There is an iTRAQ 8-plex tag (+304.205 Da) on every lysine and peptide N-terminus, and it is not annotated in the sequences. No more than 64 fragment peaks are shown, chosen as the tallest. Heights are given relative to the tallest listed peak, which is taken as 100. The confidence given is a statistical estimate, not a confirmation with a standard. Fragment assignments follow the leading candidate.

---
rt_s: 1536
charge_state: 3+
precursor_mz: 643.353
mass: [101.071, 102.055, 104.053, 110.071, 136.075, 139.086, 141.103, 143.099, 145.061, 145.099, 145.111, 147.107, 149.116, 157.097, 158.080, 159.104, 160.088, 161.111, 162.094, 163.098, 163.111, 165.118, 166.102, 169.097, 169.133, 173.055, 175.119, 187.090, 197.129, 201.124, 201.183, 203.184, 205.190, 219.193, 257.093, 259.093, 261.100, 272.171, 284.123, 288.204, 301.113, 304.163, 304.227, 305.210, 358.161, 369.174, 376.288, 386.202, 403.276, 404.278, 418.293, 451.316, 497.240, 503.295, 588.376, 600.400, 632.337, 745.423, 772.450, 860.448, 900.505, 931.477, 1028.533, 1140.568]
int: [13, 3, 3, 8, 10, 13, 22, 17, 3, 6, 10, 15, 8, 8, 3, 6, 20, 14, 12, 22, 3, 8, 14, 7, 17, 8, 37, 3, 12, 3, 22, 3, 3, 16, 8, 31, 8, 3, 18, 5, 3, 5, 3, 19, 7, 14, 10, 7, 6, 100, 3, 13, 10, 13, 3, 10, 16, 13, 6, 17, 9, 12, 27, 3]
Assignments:
  175.119 y1 +R
  288.204 y2 +I
  503.295 y4 +SQ
  632.337 y5 +E
  745.423 y6 +I
  860.448 y7 +D
  931.477 y8 +A
  1028.533 y9 +P
  404.278 b1 +V
  600.400 b3 +PV
  772.450 b5 +GD
  900.505 b6 +Q
  376.288 a1
  284.123 int PAD
  301.113 int GDQ
  358.161 int DIE
  369.174 int PVGD
  101.071 immonium Q
  102.055 immonium E
  305.210 intact tag
Proposed sequence: VPVGDQPADIESQIR - 99%
Elemental formula: C76[13C]7H138N23[15N]O28 | Calculated monoisotopic mass: 1927.0318 Da | Matched intensity: 45% | Precursor neutral mass: 1927.037 Da

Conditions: Sample organism: Acanthochromis polyacanthus. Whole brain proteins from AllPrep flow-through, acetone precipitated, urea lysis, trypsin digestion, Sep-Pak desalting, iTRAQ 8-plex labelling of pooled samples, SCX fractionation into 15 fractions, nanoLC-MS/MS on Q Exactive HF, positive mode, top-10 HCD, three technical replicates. Recorded for this sample: material: whole brain; time: juvenile, 5 weeks old; extract: protein, tryptic peptides, SCX fractionated; mixed channels: control and elevated CO2 (short-term, long-term, inter-generational) for sensitive and tolerant parental phenotypes. Cleaved with trypsin. Measured on Q Exactive HF.